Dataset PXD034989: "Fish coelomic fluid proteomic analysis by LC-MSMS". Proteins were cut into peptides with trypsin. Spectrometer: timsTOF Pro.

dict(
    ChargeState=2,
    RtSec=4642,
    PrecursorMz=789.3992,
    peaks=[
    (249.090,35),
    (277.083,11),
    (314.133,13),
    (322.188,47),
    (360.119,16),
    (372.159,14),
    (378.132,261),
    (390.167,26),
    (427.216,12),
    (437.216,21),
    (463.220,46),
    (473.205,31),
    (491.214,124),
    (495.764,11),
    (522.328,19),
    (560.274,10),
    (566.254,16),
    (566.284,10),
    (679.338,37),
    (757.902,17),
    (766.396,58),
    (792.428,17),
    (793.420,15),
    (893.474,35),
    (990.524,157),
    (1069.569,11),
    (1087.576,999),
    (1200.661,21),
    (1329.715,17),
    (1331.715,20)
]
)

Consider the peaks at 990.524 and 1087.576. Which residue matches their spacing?
Taking the difference yields 97.052, in agreement with proline (P), residue mass 97.053.

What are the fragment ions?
{"b2": 249.090, "M(+15.99)E internal": 277.083, "b3-CH4SO": 314.133, "y2": 322.188, "b3-H2O": 360.119, "M(+15.99)EL-H2O internal": 372.159, "b3": 378.132, "M(+15.99)EL internal": 390.167, "b4-CH4SO": 427.216, "y3": 437.216, "a4": 463.220, "b4-H2O": 473.205, "b4": 491.214, "y8^2": 495.764, "PPTIL internal": 522.328, "y4": 566.254, "y5": 679.338, "y6": 792.428, "y7": 893.474, "y8": 990.524, "y9-H2O": 1069.569, "y9": 1087.576, "y10": 1200.661, "y11": 1329.715}

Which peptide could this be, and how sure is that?
TM(+15.99)ELPPTILEDFR
Estimated probability: 0.99
Runners-up: -

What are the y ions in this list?
y2, y3, y4, y5, y6, y7, y8, y9, y10 and y11.

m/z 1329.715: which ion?
m/z 1329.715 corresponds to y11, i.e. the last 11 residues (ELPPTILEDFR), charge 1+.

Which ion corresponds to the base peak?
m/z 1087.576 is due to y9, that is, the last 9 residues (PPTILEDFR), charge 1+.

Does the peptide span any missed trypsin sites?
Count: 0.